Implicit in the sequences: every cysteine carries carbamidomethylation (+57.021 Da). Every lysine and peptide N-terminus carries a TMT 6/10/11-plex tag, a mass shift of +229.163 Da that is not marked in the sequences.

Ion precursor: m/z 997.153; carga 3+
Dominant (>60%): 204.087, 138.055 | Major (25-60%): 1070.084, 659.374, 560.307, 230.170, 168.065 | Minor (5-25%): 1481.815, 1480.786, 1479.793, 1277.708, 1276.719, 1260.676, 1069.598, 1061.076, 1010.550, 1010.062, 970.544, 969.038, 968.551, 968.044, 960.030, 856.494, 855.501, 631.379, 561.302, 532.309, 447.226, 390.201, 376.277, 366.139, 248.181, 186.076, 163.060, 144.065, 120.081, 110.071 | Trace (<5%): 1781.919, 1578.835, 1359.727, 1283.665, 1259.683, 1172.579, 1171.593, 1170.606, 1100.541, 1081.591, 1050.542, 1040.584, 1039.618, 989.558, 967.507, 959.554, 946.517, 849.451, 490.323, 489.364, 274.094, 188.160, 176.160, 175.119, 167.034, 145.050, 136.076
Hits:
1. CGLVPVLAENYN[Glycan:HexNAc2Hex4]K	high
Modifications: an N-glycan of composition HexNAc2Hex4 on N12 | Chemical formula: C121[13C]8H211N21[15N]2O54S | Theoretical neutral mass: 2988.4402 Da | Matched intensity: 65% | Cleavages seen: 9 of 12 | Protein's organism: Homo sapiens
What each peak is: 376.28 y1 +K | 490.32 y2 +N | 967.51 y6 | 1276.72 y9 +PVL | 390.20 b1 +C | 447.23 b2 +G | 560.31 b3 +L | 659.37 b4 +V | 855.50 b6 +PV | 1039.62 b8 +LA | 1259.68 y9-17 | 532.31 a3 | 631.38 a4 | 138.06 HexNAc fragment oxonium | 144.07 HexNAc fragment oxonium | 168.07 HexNAc-2H2O oxonium | 186.08 HexNAc-H2O oxonium | 204.09 HexNAc oxonium | 366.14 HexHexNAc oxonium | 968.04 Y0(2+) | 1069.60 Y1(2+) | 136.08 Imm-Y | 230.17 whole tag

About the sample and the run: Sampled organism(s): Homo sapiens. Vitreous lysed with protease and phosphatase inhibitors, acetone-precipitated, trypsin-digested, TMT-labelled, high-pH RP fractionated into 9 fractions, IMAC phosphopeptide enrichment; nanoLC-MS/MS on Orbitrap Exploris 480 with FAIMS, DDA HCD. Sample details: material: vitreous humor. Proteins were digested with trypsin. How were the spectra acquired? On Orbitrap Exploris 480, using HCD.